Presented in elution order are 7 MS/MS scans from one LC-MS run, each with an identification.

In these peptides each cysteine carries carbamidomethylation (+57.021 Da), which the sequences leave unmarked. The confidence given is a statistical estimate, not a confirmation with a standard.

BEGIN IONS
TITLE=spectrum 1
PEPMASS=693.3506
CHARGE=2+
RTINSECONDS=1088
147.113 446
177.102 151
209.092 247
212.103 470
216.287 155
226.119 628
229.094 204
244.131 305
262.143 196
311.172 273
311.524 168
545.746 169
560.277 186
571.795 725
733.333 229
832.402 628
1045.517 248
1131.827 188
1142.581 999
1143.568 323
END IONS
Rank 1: DKPNVVENVEDK
Estimated probability: 0.99
Calculated monoisotopic mass: 1384.6834 Da | Matched intensity: 74% | Backbone bonds with an ion: 6 of 11 | Residues whose order the peaks leave open: D1-K2, N4-V5, E7-E10
Peaks accounted for: 147.113 (y1), 212.103 (internal PN), 226.119 (b2-H2O), 244.131 (b2), 262.143 (y2), 311.172 (internal PNV), 571.795 (y10++), 733.333 (y6), 832.402 (y7), 1045.517 (y9), 1142.581 (y10)

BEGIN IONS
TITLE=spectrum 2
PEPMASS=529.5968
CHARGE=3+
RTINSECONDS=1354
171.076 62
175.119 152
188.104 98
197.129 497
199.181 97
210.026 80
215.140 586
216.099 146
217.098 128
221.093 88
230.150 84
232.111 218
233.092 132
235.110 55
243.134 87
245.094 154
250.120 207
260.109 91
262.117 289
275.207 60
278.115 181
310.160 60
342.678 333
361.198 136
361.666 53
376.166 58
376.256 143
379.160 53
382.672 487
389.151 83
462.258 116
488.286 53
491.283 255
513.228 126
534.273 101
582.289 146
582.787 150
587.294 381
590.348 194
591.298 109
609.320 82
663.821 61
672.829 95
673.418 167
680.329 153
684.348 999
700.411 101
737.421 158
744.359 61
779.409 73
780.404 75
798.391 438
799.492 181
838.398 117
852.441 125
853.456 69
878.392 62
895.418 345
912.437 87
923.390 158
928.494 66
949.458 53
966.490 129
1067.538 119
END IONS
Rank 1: EIYNTNDFVDTKK
Estimated probability: 0.99
Calculated monoisotopic mass: 1585.7624 Da | Matched intensity: 25% | Backbone bonds with an ion: 10 of 12 | Residues whose order the peaks leave open: E1-I2
Peaks accounted for: 215.140 (a2), 243.134 (b2), 275.207 (y2), 376.256 (y3), 379.160 (internal YNT), 491.283 (y4), 534.273 (y9++), 582.289 (y10-H2O++), 582.787 (y10-NH3++), 590.348 (y5), 591.298 (y10++), 663.821 (y11-H2O++), 672.829 (y11++), 737.421 (y6), 852.441 (y7), 949.458 (y8-NH3), 966.490 (y8), 1067.538 (y9)
Further peaks fit a co-eluting peptide: FNNPPEWR (2+), giving 175.119 (y1), 262.117 (b2), 361.198 (y2), 587.294 (y4), 684.348 (y5), 798.391 (y6), 912.437 (y7)

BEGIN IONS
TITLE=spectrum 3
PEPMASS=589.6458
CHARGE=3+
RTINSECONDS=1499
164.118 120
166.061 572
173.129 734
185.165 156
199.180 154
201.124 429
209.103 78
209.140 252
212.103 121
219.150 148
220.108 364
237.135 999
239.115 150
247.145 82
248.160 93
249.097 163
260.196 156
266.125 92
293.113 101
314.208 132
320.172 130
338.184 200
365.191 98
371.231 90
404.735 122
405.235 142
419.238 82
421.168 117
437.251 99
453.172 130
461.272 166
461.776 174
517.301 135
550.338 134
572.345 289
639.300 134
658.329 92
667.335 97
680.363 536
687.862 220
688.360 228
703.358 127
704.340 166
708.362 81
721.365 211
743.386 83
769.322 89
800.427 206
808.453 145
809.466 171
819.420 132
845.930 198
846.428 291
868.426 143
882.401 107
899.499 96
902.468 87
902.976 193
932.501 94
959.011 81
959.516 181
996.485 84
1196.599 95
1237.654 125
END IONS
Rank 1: QHVINEFVNNPNITK
Estimated probability: 0.90
Calculated monoisotopic mass: 1765.9111 Da | Matched intensity: 14% | Backbone bonds with an ion: 7 of 14 | Residues whose order the peaks leave open: Q1-H2, I4-E6, P11-I13, T14-K15
Peaks accounted for: 248.160 (y2), 249.097 (b2-NH3), 266.125 (b2), 365.191 (b3), 572.345 (y5), 703.358 (b6-H2O), 704.340 (b6-NH3), 721.365 (b6), 800.427 (y7), 868.426 (b7), 899.499 (y8)
Further peaks fit a co-eluting peptide: VHTVLISTQHAEDIKYEQLK (4+), giving 237.135 (b2), 260.196 (y2), 338.184 (b3), 437.251 (b4), 517.301 (y4), 550.338 (b5), 680.363 (y5), 808.453 (y6)

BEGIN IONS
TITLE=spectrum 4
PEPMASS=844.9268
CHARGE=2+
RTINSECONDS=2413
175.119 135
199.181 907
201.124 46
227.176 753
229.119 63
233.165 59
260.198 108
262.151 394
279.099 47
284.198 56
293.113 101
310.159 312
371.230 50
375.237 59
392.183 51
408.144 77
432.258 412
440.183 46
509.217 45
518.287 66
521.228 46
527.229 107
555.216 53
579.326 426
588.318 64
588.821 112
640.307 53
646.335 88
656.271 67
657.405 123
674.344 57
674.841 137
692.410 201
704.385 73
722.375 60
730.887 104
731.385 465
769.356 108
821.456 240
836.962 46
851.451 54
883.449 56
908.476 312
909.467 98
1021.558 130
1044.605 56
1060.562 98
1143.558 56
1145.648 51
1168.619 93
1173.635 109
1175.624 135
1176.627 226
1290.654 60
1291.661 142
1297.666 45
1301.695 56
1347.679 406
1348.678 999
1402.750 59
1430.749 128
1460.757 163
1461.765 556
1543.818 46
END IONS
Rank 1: IDYEFIGFSVEEIK
Estimated probability: 0.90
Calculated monoisotopic mass: 1687.8345 Da | Matched intensity: 11% | Backbone bonds with an ion: 9 of 13 | Residues whose order the peaks leave open: I1-D2, S9-V10, I13-K14
Peaks accounted for: 201.124 (a2), 229.119 (b2), 260.198 (y2), 371.230 (y3-H2O), 392.183 (b3), 518.287 (y4), 521.228 (b4), 704.385 (y6), 851.451 (y7), 908.476 (y8), 1021.558 (y9), 1168.619 (y10), 1297.666 (y11)

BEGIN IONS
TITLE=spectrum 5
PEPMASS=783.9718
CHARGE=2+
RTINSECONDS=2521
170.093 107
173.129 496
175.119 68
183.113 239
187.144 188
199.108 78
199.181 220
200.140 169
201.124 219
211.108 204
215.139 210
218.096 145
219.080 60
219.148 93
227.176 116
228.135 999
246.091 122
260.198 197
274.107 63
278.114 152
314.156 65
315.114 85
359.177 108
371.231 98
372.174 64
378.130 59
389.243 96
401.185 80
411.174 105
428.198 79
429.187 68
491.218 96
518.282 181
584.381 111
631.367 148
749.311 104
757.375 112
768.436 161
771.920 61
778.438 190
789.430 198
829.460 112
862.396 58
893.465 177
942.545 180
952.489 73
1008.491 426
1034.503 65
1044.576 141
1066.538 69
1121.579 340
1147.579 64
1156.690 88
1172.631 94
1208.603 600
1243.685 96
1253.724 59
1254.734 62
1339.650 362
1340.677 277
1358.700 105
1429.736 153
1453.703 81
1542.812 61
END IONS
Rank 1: LISPTIINMPNILK
Estimated probability: 0.90
Calculated monoisotopic mass: 1565.9215 Da | Matched intensity: 11% | Backbone bonds with an ion: 7 of 13 | Residues whose order the peaks leave open: T5-I6, N8-M9, P10-I12, L13-K14
Peaks accounted for: 199.181 (a2), 227.176 (b2), 260.198 (y2), 584.381 (y5), 829.460 (y7), 942.545 (y8), 1156.690 (y10), 1253.724 (y11), 1254.734 (y11 M+1)

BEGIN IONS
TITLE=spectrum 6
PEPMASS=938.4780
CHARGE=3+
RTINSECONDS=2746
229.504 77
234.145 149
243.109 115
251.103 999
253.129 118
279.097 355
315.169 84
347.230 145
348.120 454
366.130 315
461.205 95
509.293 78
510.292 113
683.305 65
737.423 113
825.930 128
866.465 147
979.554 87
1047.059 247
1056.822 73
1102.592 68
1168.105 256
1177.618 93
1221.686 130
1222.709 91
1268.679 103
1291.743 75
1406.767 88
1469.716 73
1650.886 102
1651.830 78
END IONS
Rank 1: DYSINQSELIEDGKELIENIYLSK
Estimated probability: 0.99
Calculated monoisotopic mass: 2812.4018 Da | Matched intensity: 80% | Backbone bonds with an ion: 12 of 23 | Residues whose order the peaks leave open: D1-Y2, N5-Q6, S7-I10, E11-K14, E15-L16, N19-I20, S23-K24
Peaks accounted for: 234.145 (y2), 243.109 (internal NQ), 251.103 (a2), 279.097 (b2), 315.169 (internal SIN), 347.230 (y3), 348.120 (b3-H2O), 366.130 (b3), 461.205 (b4-H2O), 510.292 (y4), 737.423 (y6), 825.930 (y14++), 866.465 (y7), 979.554 (y8), 1047.059 (y18++), 1102.592 (y19-NH3++), 1168.105 (y20++), 1221.686 (y10), 1650.886 (y14)

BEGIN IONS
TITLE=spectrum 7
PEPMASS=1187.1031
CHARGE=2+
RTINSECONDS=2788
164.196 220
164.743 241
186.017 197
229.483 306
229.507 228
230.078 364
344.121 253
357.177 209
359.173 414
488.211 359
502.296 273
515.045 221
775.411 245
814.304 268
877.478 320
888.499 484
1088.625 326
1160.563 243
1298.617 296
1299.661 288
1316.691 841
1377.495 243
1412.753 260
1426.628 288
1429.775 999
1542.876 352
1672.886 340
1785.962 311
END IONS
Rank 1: NDNPFNEILNNSILNNTWIK
Estimated probability: 0.90
Calculated monoisotopic mass: 2372.1761 Da | Matched intensity: 60% | Backbone bonds with an ion: 9 of 19 | Residues whose order the peaks leave open: N1-D2, P4-F5, N6-E7, S12-I13, N15-K20
Peaks accounted for: 230.078 (b2), 344.121 (b3), 357.177 (internal NEI), 359.173 (internal NPF), 775.411 (y6), 814.304 (b7-NH3), 888.499 (y7), 1088.625 (y9), 1299.661 (y11-NH3), 1316.691 (y11), 1412.753 (y12-NH3), 1429.775 (y12), 1542.876 (y13), 1785.962 (y15)

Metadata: Sample details: organism: Plasmodium falciparum; strain: NF54; extract: streptavidin pull-down of biotinylated proteins; method: nanoLC-MS/MS Orbitrap Exploris 480 DDA positive mode. Proteins were cut into peptides with trypsin. How were the ions fragmented? By HCD.